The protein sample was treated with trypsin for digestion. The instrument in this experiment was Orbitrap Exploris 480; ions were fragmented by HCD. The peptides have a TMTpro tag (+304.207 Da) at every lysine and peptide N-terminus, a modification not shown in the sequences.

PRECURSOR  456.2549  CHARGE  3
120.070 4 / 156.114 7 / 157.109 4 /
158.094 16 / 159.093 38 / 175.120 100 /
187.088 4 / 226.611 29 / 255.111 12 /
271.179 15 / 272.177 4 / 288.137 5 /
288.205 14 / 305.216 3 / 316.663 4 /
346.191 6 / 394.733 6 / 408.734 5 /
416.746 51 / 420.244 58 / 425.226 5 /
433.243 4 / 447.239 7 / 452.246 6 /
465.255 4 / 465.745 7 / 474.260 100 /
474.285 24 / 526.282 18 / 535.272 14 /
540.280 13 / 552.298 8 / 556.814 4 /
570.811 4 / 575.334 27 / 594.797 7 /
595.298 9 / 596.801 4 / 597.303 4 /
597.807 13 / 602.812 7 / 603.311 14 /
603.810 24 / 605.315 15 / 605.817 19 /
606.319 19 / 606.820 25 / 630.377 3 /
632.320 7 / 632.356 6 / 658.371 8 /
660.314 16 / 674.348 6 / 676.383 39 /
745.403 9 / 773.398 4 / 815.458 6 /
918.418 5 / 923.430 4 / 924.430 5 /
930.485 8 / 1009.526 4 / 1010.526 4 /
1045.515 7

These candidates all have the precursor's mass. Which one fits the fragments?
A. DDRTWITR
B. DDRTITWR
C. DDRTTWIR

C, that is, DDRTTWIR. The matched b and y ions number 8 for A, 8 for B and 12 for C.

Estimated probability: 99%
Fragment matches: 175.120 [y1]; 474.260 [y7^2+]; 420.244 [b1]; 416.746 [y6^2+]; 676.383 [y5]; 159.093 [immonium W]; 575.334 [y4]; 474.285 [y3]; 158.094 [y1-NH3]; 271.179 [y2-NH3]; 535.272 [b2]; 288.205 [y2]; 540.280 [b6^2+]; 658.371 [y5-H2O]; 930.485 [y7-NH3]; 465.745 [y7-NH3^2+]; 447.239 [b5^2+]; 674.348 [b3-NH3]; 815.458 [y6-NH3]; 346.191 [b3^2+]; 288.137 [int TW]; 465.255 [y7-H2O^2+]; 157.109 [y1-H2O]; 305.216 [cleaved tag]